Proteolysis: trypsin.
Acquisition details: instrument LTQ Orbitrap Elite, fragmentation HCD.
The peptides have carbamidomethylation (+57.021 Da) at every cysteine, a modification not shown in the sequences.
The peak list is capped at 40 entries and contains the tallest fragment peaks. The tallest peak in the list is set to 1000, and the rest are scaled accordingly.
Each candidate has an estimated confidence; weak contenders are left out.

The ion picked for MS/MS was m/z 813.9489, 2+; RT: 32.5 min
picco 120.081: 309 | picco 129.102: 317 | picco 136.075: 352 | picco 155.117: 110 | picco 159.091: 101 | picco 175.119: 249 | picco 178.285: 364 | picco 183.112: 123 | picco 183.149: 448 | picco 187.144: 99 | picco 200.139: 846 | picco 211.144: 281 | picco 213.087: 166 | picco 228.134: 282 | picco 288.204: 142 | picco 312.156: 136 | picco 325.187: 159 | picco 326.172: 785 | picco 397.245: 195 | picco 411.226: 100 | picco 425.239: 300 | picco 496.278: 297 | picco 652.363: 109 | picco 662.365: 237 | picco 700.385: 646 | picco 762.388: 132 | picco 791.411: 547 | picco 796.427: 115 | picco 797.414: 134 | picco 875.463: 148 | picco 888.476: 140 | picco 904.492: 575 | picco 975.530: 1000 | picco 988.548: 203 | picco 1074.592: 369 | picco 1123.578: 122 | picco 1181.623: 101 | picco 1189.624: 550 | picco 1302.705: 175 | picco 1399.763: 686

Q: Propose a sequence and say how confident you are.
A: NLPLDVAIECLTLR
Conf.: 0.99

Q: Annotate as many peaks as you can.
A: 175.119 -> y1; 183.149 -> LP-CO internal; 200.139 -> a2; 211.144 -> LP internal; 228.134 -> b2; 288.204 -> y2; 325.187 -> b3; 326.172 -> PLD internal; 425.239 -> PLDV internal; 496.278 -> PLDVA internal; 652.363 -> b6; 662.365 -> y5; 700.385 -> y12++; 791.411 -> y6; 904.492 -> y7; 975.530 -> y8; 1074.592 -> y9; 1189.624 -> y10; 1302.705 -> y11; 1399.763 -> y12

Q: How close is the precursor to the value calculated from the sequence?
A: theoretical_mz=813.9478; error=+1.3 ppm.